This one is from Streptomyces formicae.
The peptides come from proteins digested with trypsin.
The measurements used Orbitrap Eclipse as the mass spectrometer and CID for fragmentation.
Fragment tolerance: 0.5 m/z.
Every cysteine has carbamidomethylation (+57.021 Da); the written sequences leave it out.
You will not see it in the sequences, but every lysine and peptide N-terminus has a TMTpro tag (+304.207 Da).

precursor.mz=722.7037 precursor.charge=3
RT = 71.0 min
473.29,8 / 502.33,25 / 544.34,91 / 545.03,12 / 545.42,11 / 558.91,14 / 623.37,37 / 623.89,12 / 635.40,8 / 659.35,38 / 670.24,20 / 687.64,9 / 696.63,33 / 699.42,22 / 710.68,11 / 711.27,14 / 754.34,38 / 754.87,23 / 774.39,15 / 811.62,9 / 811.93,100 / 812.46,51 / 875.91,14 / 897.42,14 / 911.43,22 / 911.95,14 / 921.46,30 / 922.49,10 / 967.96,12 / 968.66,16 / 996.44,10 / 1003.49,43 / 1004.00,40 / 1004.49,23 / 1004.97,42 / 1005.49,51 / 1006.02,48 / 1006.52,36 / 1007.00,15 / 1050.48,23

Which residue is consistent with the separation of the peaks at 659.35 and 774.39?
Observed difference: 115.04. Matching residue: aspartate (D). Residue mass: 115.03.

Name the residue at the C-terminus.
Arginine, symbol R.

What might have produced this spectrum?
RQNWNIEFDDAGAIGR, secure

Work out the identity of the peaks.
811.93: b10 2+, 544.34: y6, 1003.49: b5, 754.34: b9 2+, 659.35: y7, 623.37: b7 2+, 921.46: y9, 502.33: b5 2+, 1050.48: y10, 911.43: b13 2+, 774.39: y8, 875.91: b12 2+, 558.91: b6 2+, 967.96: b14 2+, 996.44: b15 2+, 922.49: y9 13C, 473.29: y5

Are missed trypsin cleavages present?
The chain stayed uncut after R1, which makes 1.

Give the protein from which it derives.
Glycine--tRNA ligase (glyQS, A0ABY3WQY6), residues 390 to 405.

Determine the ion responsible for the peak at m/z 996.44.
Peak at m/z 996.44, assigned b15 2+: the first 15 residues (RQNWNIEFDDAGAIG), charge 2+.